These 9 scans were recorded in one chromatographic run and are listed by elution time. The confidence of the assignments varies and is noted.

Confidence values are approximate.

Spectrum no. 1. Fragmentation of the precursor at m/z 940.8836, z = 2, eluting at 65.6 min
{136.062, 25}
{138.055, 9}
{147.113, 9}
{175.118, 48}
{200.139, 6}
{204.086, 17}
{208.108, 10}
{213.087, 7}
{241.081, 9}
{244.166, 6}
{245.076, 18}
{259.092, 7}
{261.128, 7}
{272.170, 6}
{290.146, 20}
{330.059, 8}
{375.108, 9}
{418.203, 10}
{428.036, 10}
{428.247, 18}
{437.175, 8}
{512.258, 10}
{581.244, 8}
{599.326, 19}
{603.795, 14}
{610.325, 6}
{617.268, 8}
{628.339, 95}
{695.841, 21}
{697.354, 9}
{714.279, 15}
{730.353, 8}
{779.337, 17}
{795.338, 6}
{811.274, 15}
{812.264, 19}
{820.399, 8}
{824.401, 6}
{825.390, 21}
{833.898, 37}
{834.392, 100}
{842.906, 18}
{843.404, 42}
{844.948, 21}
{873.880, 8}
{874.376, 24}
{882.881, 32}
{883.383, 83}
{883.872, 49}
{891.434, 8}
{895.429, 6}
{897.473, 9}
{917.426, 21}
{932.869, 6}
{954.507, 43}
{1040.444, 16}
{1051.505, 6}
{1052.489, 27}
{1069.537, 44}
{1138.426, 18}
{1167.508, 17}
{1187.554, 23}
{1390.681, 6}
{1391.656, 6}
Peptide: QPS(+79.97)PSHDGSLS(+79.97)PLQDR, confident, 98%
Mods: phosphorylation on S3 and phosphorylation on S11
Chemical formula: C71H115N23O33P2
Residues the ladder does not order: Q1-H6, G8-L10, P12-L13
Peak labels:
175.118 → y1
208.108 → b2-H2O
290.146 → y2
375.108 → b3-H2O
418.203 → y3
437.175 → internal-PSHD
603.795 → y11-H3PO4++
610.325 → y5-H2O
628.339 → y5
695.841 → y13-H3PO4++
697.354 → y6-H3PO4
779.337 → y14-H3PO4++
795.338 → y6
811.274 → b7-H2O
812.264 → b7-NH3
897.473 → y8-H3PO4
954.507 → y9-H3PO4
1052.489 → y9
1069.537 → y10-H3PO4
1167.508 → y10
1390.681 → y13-H3PO4

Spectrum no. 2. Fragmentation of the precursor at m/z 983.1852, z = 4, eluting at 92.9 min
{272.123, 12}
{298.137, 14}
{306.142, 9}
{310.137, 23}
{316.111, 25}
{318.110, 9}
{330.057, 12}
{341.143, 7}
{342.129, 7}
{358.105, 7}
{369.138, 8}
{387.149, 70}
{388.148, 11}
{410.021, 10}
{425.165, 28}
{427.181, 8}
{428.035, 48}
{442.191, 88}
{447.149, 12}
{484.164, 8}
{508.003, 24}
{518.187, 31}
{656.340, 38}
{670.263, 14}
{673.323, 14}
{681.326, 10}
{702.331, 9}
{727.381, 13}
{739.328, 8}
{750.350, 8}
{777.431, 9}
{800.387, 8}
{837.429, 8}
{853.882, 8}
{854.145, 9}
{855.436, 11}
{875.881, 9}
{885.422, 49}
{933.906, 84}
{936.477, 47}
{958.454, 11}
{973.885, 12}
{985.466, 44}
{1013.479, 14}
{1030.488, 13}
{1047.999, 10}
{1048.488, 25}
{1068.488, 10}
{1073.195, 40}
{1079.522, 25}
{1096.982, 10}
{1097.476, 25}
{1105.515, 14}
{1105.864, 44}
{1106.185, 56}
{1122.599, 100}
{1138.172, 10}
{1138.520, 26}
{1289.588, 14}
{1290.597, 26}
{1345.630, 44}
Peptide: AAEDMPEAEQDLERPPT(+79.97)PTGGRPDS(+79.97)PGLQAPAGQQR, probable, 85% or AAEDMPEAEQDLERPPT(+79.97)PT(+79.97)GGRPDSPGLQAPAGQQR, unlikely, 5%
These differ only in where the modification sits.
Mods: phosphorylation on T17 and phosphorylation on S25
Chemical formula: C156H251N49O64P2S
Residues the ladder does not order: A1-E3, P6-T17, P18-D24, P26-L28, P31-R36
Peak labels (top candidate):
272.123 → b3
298.137 → internal-PEA
316.111 → internal-AED
369.138 → b4-H2O
387.149 → b4
427.181 → internal-PEAE
447.149 → internal-AEDM
518.187 → b5
656.340 → y6
670.263 → internal-PEAEQD
727.381 → y7
837.429 → y17-H3PO4++
855.436 → y8
936.477 → y19-H3PO4++
985.466 → y19++
1122.599 → y11
1138.172 → y31+++
1289.588 → y12

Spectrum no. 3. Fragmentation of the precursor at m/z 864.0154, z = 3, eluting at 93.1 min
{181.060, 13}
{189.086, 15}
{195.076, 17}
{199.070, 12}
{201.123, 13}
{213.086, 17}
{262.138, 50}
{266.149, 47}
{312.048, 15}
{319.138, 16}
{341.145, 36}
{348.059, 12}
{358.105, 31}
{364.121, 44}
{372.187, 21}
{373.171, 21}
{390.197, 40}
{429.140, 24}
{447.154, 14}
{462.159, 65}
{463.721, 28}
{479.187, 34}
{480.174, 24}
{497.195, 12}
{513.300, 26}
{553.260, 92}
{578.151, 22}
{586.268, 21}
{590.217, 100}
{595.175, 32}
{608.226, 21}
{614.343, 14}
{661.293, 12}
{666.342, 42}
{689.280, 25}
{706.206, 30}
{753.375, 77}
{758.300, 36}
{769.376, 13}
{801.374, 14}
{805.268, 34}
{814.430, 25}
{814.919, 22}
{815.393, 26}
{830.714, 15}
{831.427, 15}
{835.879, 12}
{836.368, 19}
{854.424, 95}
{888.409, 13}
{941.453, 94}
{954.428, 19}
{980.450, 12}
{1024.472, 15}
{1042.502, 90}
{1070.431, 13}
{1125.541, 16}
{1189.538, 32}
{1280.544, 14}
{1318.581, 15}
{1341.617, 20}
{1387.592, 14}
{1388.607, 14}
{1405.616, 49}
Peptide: QSS(+79.97)PDQVS(+79.97)PVSEM(+15.99)TSTSLYQDK, probable, 90% or QS(+79.97)SPDQVS(+79.97)PVSEM(+15.99)TSTSLYQDK, unlikely, 5%
These differ only in where the modification sits.
Mods: phosphorylation on S3, phosphorylation on S8 and oxidation on M13
Chemical formula: C100H162N26O48P2S
Residues the ladder does not order: Q1-D5, Q6-S8, P9-V10, D21-K22
Peak labels (top candidate):
189.086 → internal-TS
199.070 → b2-NH3
201.123 → internal-SL
213.086 → internal-PD
262.138 → y2
341.145 → internal-PDQ
372.187 → y3-H2O
373.171 → y3-NH3
390.197 → y3
497.195 → b5-H3PO4
553.260 → y4
578.151 → b5-NH3
586.268 → y10-H2O++
595.175 → b5
666.342 → y5
706.206 → b6-NH3
753.375 → y6
801.374 → y14++
805.268 → b7-NH3
835.879 → y15-H3PO4++
854.424 → y7
941.453 → y8
1042.502 → y9
1125.541 → y10-CH4SO
1189.538 → y10
1318.581 → y11
1341.617 → y12-CH4SO
1387.592 → y12-H2O
1388.607 → y12-H2O M+1
1405.616 → y12

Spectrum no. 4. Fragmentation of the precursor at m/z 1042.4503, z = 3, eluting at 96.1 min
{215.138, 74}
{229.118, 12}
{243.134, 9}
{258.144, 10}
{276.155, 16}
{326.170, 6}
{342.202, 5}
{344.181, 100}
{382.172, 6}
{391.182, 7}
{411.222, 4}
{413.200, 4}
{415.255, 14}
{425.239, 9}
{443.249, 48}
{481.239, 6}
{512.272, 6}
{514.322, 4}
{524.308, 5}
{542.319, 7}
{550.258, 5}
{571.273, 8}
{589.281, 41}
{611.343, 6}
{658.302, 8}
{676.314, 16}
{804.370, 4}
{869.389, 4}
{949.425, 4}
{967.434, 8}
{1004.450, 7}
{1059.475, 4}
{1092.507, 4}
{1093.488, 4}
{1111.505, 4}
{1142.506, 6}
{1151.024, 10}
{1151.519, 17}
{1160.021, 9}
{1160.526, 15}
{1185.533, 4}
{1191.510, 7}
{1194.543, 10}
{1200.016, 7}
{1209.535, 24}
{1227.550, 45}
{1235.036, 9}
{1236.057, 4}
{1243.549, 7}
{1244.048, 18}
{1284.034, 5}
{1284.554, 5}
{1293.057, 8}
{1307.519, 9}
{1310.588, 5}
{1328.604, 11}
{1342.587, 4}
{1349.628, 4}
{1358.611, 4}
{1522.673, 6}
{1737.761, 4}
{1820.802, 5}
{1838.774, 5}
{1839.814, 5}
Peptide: TLEVVS(+79.97)PS(+79.97)QSVTGSAGHTPYYQSPTDEK, possible, 40% or TLEVVS(+79.97)PSQS(+79.97)VTGSAGHTPYYQSPTDEK, unlikely, 25% or TLEVVS(+79.97)PSQSVT(+79.97)GSAGHTPYYQSPTDEK, unlikely, 20%
These differ only in where the modification sits.
Peak labels (top candidate):
215.138 → b2
229.118 → internal-EV
243.134 → internal-LE
258.144 → y2-H2O
276.155 → y2
326.170 → b3-H2O
342.202 → internal-LEV
344.181 → b3
391.182 → y3
415.255 → a4
425.239 → b4-H2O
443.249 → b4
514.322 → a5
524.308 → b5-H2O
542.319 → b5
571.273 → y5-H2O
589.281 → y5
611.343 → b6-H3PO4
658.302 → y6-H2O
676.314 → y6
804.370 → y7
869.389 → y16++
949.425 → y8-H2O
967.434 → y8
1004.450 → y19-NH3++
1111.505 → y21-H3PO4++
1160.021 → y22-H3PO4++
1160.526 → y22-H3PO4++ M+1
1200.016 → y22-H2O++
1209.535 → y10-H2O
1227.550 → y10
1293.057 → y24-H3PO4++
1310.588 → y11-H2O
1328.604 → y11
1342.587 → y25-H3PO4++
1522.673 → y13
1737.761 → y16
1820.802 → y17-H2O

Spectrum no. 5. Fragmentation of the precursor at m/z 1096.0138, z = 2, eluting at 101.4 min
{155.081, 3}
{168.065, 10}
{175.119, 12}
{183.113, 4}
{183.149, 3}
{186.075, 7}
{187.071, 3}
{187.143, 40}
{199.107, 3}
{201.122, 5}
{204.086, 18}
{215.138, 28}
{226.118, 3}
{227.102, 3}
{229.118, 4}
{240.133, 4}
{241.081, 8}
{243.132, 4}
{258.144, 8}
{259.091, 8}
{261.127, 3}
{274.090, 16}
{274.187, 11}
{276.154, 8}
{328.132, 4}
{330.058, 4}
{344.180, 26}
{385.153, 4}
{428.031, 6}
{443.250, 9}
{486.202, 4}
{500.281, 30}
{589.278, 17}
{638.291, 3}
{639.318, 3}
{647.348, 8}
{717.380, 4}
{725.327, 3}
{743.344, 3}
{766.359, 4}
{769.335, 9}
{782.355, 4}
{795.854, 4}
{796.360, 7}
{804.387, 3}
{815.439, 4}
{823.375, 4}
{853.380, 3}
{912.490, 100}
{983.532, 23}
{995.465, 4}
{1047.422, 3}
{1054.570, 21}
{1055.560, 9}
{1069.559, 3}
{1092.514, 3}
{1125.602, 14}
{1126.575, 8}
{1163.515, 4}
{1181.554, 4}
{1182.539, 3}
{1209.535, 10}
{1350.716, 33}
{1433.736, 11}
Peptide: SVATGPM(+15.99)T(+79.97)PQAAAPPAFPEVR, confident, 99%
Mods: oxidation on M7 and phosphorylation on T8
Chemical formula: C93H148N25O32PS
Residues the ladder does not order: S1-A3, T4-M7, P9-Q10, P15-A16, P18-E19
Peak labels:
155.081 → internal-GP
175.119 → y1
199.107 → internal-PE-CO
201.122 → internal-EV-CO
226.118 → internal-PQ
227.102 → internal-PE
229.118 → internal-EV
240.133 → b3-H2O
258.144 → b3
274.187 → y2
500.281 → y4
647.348 → y5
717.380 → y14-H3PO4++
743.344 → b8-H3PO4
766.359 → y14++
815.439 → y7
912.490 → y8
983.532 → y9
1054.570 → y10
1125.602 → y11
1181.554 → b13-H3PO4
1350.716 → y13
1433.736 → y14-H3PO4

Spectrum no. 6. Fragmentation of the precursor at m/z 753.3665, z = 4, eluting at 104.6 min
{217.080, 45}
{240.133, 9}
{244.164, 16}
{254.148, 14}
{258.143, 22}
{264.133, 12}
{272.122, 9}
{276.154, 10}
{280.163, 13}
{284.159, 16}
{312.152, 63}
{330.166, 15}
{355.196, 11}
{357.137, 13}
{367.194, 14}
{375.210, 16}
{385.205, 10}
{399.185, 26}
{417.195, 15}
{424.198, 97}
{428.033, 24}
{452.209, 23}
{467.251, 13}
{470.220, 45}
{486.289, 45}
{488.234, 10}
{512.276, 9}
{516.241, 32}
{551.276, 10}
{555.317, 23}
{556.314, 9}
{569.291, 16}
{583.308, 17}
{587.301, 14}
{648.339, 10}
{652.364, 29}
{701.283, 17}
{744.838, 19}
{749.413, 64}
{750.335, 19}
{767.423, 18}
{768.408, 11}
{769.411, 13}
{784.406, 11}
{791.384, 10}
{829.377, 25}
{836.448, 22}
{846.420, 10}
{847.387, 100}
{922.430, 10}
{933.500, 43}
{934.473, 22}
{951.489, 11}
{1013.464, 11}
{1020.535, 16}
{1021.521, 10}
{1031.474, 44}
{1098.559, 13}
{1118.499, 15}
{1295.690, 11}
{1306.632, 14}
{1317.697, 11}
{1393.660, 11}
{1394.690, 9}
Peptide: DTISAVSGGKLS(+79.97)PSKSPSLSPSPPS(+79.97)PLEK, likely, 65% or DTISAVSGGKLSPSKS(+79.97)PSLSPSPPS(+79.97)PLEK, unlikely, 20% or DTISAVSGGKLSPS(+79.97)KSPSLSPSPPS(+79.97)PLEK, unlikely, 5% or DTISAVS(+79.97)GGKLSPSKSPSLSPSPPS(+79.97)PLEK, unlikely, 5%
These differ only in where the modification sits.
Peak labels (top candidate):
217.080 → b2
258.143 → y2-H2O
272.122 → internal-SPS
276.154 → y2
312.152 → b3-H2O
330.166 → b3
375.210 → y7-H3PO4++
385.205 → internal-SPSL
399.185 → b4-H2O
417.195 → b4
424.198 → y7++
467.251 → y9-H3PO4++
470.220 → b5-H2O
486.289 → y4
488.234 → b5
516.241 → y9++
555.317 → y5-H3PO4
569.291 → b6-H2O
587.301 → b6
652.364 → y6-H3PO4
701.283 → internal-PPS(+79.97)PLE
749.413 → y7-H3PO4
750.335 → y6
829.377 → y7-H2O
836.448 → y8-H3PO4
847.387 → y7
933.500 → y9-H3PO4
1013.464 → y9-H2O
1020.535 → y10-H3PO4
1031.474 → y9
1098.559 → b12-H3PO4
1118.499 → y10
1317.697 → y13-H3PO4

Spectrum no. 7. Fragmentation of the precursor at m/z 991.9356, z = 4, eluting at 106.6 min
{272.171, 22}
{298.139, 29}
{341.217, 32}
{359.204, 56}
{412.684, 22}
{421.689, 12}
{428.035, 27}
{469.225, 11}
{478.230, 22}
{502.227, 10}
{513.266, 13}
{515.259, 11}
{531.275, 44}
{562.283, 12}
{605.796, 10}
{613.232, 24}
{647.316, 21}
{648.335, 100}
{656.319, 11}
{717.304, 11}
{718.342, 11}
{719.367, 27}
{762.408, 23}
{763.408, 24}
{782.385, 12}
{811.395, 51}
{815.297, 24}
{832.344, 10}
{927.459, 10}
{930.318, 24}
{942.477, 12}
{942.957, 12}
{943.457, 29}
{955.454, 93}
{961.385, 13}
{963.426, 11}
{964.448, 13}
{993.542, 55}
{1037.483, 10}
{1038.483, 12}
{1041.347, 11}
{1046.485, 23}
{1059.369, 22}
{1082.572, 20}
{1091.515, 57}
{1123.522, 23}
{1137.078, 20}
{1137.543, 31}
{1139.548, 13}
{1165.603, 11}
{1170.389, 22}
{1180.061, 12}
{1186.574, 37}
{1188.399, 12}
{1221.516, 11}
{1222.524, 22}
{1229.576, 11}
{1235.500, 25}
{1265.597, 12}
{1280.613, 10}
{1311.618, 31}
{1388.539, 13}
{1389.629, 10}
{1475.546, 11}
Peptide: SRGEHSSTLPASTPSYTSGTSPTSLSSLEEDSDSS(+79.97)PSR, likely, 65% or SRGEHSSTLPASTPSYTSGTSPTSLSSLEEDSDS(+79.97)SPSR, unlikely, 20%
These differ only in where the modification sits.
Peak labels (top candidate):
359.204 → y3
412.684 → b8-H2O++
421.689 → b8++
469.225 → b9-H2O++
478.230 → b9++
515.259 → y5-H3PO4
562.283 → b11++
605.796 → b12++
613.232 → y5
647.316 → b13-H2O++
656.319 → b13++
717.304 → y7-H3PO4
815.297 → y7
832.344 → y8-H3PO4
927.459 → a9
930.318 → y8
955.454 → b9
961.385 → y9-H3PO4
1037.483 → b21-H2O++
1041.347 → y9-H2O
1046.485 → b21++
1059.369 → y9
1170.389 → y10-H2O
1180.061 → b24-H2O++
1188.399 → y10
1235.500 → y23++
1280.613 → b26-NH3++
1311.618 → b13
1388.539 → y12
1475.546 → y13

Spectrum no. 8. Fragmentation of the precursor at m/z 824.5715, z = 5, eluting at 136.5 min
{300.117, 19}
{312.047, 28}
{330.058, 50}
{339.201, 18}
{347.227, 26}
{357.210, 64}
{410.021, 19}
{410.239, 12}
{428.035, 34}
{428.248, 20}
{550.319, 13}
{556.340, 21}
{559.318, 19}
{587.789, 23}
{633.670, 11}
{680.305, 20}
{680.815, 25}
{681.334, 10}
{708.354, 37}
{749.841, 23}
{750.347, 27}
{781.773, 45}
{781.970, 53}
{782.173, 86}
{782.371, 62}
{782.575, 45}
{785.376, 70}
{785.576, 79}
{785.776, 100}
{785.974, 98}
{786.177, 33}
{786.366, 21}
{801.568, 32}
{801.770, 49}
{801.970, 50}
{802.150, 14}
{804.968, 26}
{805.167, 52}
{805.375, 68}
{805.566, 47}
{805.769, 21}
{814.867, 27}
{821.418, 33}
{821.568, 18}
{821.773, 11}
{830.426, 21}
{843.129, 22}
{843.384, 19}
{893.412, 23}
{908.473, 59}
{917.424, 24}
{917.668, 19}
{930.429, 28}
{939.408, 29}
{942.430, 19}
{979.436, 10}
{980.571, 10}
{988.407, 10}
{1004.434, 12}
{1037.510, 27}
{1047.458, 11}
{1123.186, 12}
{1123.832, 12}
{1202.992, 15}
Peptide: EKVAKPDLVHQEAVDKEES(+79.97)YES(+79.97)SGEHESLTMESLK, unlikely, 25% or EKVAKPDLVHQEAVDKEES(+79.97)YESS(+79.97)GEHESLTMESLK, unlikely, 20% or EKVAKPDLVHQEAVDKEES(+79.97)Y(+79.97)ESSGEHESLTMESLK, unlikely, 15% or EKVAKPDLVHQEAVDKEESYES(+79.97)S(+79.97)GEHESLTMESLK, unlikely, 10% or something else, unlikely, 30%
These differ only in where the modification sits.
Peak labels (top candidate):
339.201 → b3-H2O
347.227 → y3
357.210 → b3
410.239 → b4-H2O
428.248 → b4
550.319 → b10-H2O++
556.340 → b5
559.318 → b10++
587.789 → y10++
680.815 → y12++
708.354 → y6
804.968 → precursor-H3PO4^5
805.167 → precursor-H3PO4^5 M+1
805.375 → precursor-H3PO4^5 M+2
821.418 → b15-H2O++
830.426 → b15++
908.473 → y8
939.408 → b24+++
980.571 → b9
988.407 → y17-H3PO4++
1037.510 → y9

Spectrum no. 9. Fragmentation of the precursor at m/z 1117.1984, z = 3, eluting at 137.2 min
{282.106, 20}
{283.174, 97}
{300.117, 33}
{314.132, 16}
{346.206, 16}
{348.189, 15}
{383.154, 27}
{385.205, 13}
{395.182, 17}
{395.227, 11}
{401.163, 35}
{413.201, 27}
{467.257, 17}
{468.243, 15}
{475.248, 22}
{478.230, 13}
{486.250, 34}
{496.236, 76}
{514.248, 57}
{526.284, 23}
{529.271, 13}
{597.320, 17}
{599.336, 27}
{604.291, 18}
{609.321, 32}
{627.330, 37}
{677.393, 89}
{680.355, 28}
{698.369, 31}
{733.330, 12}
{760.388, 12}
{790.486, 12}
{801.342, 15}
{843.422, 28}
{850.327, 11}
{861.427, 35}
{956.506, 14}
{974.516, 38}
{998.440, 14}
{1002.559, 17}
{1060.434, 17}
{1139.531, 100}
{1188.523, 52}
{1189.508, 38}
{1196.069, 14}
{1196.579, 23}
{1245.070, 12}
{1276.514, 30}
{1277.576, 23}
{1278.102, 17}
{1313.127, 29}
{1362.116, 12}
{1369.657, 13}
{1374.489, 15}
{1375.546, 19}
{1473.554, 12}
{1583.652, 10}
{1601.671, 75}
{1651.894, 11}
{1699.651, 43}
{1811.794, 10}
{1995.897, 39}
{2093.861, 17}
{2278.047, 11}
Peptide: TPDSLIAYIPGKPSPIPEVSEES(+79.97)EEEEQAK, likely, 80% or TPDSLIAYIPGKPSPIPEVS(+79.97)EESEEEEQAK, unlikely, 10%
These differ only in where the modification sits.
Peak labels (top candidate):
282.106 → internal-PDS-H2O
283.174 → internal-PGK
300.117 → internal-PDS
314.132 → b3
346.206 → y3
348.189 → internal-IAY
383.154 → b4-H2O
395.227 → internal-PSPI
401.163 → b4
413.201 → internal-PDSL
467.257 → internal-PGKPS
475.248 → y4
486.250 → a5
496.236 → b5-H2O
514.248 → b5
526.284 → internal-PDSLI
597.320 → internal-PDSLIA
599.336 → a6
604.291 → y5
609.321 → b6-H2O
627.330 → b6
680.355 → b7-H2O
698.369 → b7
733.330 → y6
801.342 → y14-H3PO4++
843.422 → b8-H2O
850.327 → y14++
861.427 → b8
956.506 → b9-H2O
974.516 → b9
998.440 → y18-H3PO4++
1060.434 → y9-H3PO4
1139.531 → y21-H3PO4++
1188.523 → y21++
1196.069 → y22-H3PO4++
1196.579 → y22-H3PO4++ M+1
1245.070 → y22++
1276.514 → y11-H3PO4
1313.127 → y24-H3PO4++
1362.116 → y24++
1369.657 → y25-H3PO4++
1374.489 → y11
1473.554 → y12
1601.671 → y14-H3PO4
1699.651 → y14
1811.794 → y16-H3PO4
1995.897 → y18-H3PO4
2093.861 → y18
2278.047 → y21-H3PO4

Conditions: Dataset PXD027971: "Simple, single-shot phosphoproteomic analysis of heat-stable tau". Species in the dataset: Macaca mulatta and Rattus norvegicus. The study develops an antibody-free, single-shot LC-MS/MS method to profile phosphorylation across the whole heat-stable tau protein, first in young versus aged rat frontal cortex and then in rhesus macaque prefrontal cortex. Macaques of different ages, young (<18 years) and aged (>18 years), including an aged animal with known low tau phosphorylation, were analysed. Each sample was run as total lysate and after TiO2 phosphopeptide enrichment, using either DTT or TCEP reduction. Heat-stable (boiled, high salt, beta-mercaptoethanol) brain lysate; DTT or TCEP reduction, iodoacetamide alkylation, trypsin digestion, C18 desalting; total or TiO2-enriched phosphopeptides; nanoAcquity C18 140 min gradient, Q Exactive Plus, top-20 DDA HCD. Experimental condition: material: dorsolateral prefrontal cortex; time: 28.6 years of age; age group: aged; extract: heat-stable fraction, TiO2 phosphopeptide enrichment. Proteolysis: trypsin.